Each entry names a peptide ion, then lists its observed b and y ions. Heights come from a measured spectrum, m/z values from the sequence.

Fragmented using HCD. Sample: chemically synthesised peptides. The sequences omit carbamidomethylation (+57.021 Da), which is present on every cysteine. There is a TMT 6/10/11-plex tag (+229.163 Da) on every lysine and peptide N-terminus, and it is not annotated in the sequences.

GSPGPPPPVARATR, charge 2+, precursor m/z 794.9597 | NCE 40
175.119 65 y1
287.192 41 b1
374.224 100 b2
482.788 11 y9^2
528.298 77 b4
531.314 9 y10^2
559.825 13 y11^2
608.352 22 y12^2
621.861 10 b11^2
625.351 14 b5
707.904 10 b13^2
722.403 11 b6
867.516 13 y8
964.569 9 y9
1015.577 14 b9
1061.621 9 y10
1215.696 12 y12
1414.800 13 b13

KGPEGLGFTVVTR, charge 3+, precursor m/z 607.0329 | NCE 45
175.119 84 y1
276.167 16 y2
294.218 13 b1^2
322.728 20 b2^2
371.255 4 b3^2
375.235 12 y3
435.776 39 b4^2
464.287 50 b5^2
474.303 12 y4
520.829 30 b6^2
549.340 100 b7^2
575.351 12 y5
587.428 11 b1
622.874 38 b8^2
644.450 5 b2
673.398 15 b9^2
722.420 6 y6
722.932 1 b10^2
779.441 19 y7
822.990 2 b12^2
870.545 3 b4
892.525 5 y8
927.566 4 b5
949.547 19 y9
1040.651 2 b6
1078.589 4 y10
1097.672 5 b7
1175.642 7 y11
1232.663 13 y12
1244.740 1 b8

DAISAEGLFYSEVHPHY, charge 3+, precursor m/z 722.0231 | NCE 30
182.081 8 y1
319.140 11 y2
416.193 26 y3
434.701 9 y7^2
516.233 17 y8^2
529.318 16 b3
553.252 8 y4
589.767 14 y9^2
687.387 13 b5
781.363 11 y6
816.430 15 b6
868.395 39 y7
873.452 100 b7
874.938 5 b14^2
986.536 47 b8
1031.458 37 y8
1133.604 11 b9
1178.526 24 y9

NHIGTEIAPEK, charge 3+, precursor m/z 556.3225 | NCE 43
241.140 21 b2^2
297.682 13 b3^2
301.689 23 y3^2
326.192 30 b4^2
344.213 31 b1
376.276 54 y1
376.716 14 b5^2
441.238 22 b6^2
481.272 100 b2
505.318 31 y2
594.356 15 b3
602.371 49 y3
651.378 6 b4
673.408 12 y4
752.425 3 b5
786.492 1 y5
881.468 5 b6

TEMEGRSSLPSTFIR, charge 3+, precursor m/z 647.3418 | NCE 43
175.119 100 y1
288.203 9 y2
331.218 17 b1
360.706 3 y6^2
435.271 7 y3
460.260 48 b2
467.237 9 b6^2
504.280 2 y9^2
510.753 2 b7^2
536.319 6 y4
554.269 8 b8^2
591.301 29 b3
623.351 15 y5
675.362 2 y12^2
702.853 8 b11^2
720.404 50 y6
740.882 6 y13^2
753.377 8 b12^2
777.365 8 b5
826.911 3 b13^2
833.488 6 y7
883.453 2 b14^2
920.520 8 y8
1007.552 11 y9

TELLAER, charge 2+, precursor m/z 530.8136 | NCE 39
175.119 100 y1
304.162 3 y2
331.218 8 b1
375.199 4 y3
460.260 22 b2
488.283 4 y4
573.345 31 b3
601.367 9 y5
686.429 23 b4
730.409 4 y6
757.466 16 b5
886.508 11 b6

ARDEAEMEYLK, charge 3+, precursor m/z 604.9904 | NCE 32
229.158 2 b2^2
245.184 1 y2^2
286.671 26 b3^2
301.207 7 b1
351.193 19 b4^2
376.276 71 y1
386.711 6 b5^2
451.232 53 b6^2
489.360 60 y2
516.753 26 b7^2
521.278 1 y6^2
572.335 4 b3
581.274 100 b8^2
652.423 62 y3
662.806 42 b9^2
719.348 16 b10^2
772.415 3 b5
781.466 30 y4
901.458 15 b6
912.506 20 y5
1032.498 8 b7
1041.549 3 y6
1112.586 7 y7
1161.541 20 b8
1241.629 6 y8
1324.604 5 b9
1437.688 5 b10

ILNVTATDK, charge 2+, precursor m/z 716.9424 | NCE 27
343.254 59 b1
376.276 100 y1
456.338 33 b2
491.303 13 y2
570.381 28 b3
592.350 18 y3
663.387 23 y4
669.450 40 b4
764.435 49 y5
770.497 14 b5
841.534 11 b6
863.504 20 y6
942.582 6 b7
977.547 33 y7
1057.609 50 b8
1090.631 44 y8

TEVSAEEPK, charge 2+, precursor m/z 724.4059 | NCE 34
331.218 16 b1
376.276 8 y1
460.260 37 b2
473.328 100 y2
559.329 24 b3
602.371 15 y3
646.361 16 b4
717.398 12 b5
731.414 11 y4
802.451 9 y5
846.441 20 b6
889.483 17 y6
975.483 31 b7
988.551 8 y7
1072.536 1 b8
1117.594 5 y8

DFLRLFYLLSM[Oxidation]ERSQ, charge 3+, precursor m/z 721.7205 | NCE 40
147.076 29 y1
234.108 42 y2
345.197 62 b1
381.229 84 b4^2
390.210 40 y3
437.771 13 b5^2
492.266 62 b2
511.305 24 b6^2
519.252 29 y4
592.837 71 b7^2
605.350 40 b3
649.379 100 b8^2
705.921 71 b9^2
749.437 56 b10^2
753.320 7 y6
909.982 7 y14^2
1184.667 11 b7
1297.751 11 b8

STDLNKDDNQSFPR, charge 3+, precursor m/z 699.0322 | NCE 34
175.119 31 y1
272.172 24 y2
317.202 5 b1
419.240 5 y3
533.277 65 b3
559.335 8 b6^2
616.848 64 b7^2
634.331 6 y5
646.361 7 b4
668.346 6 y9^2
674.361 100 b8^2
725.368 5 y10^2
731.383 16 b9^2
748.374 66 y6
781.910 68 y11^2
795.412 8 b10^2
838.928 26 b11^2
839.423 34 y12^2
863.401 36 y7
889.947 16 y13^2
912.462 8 b12^2
960.989 35 b13^2
978.428 7 y8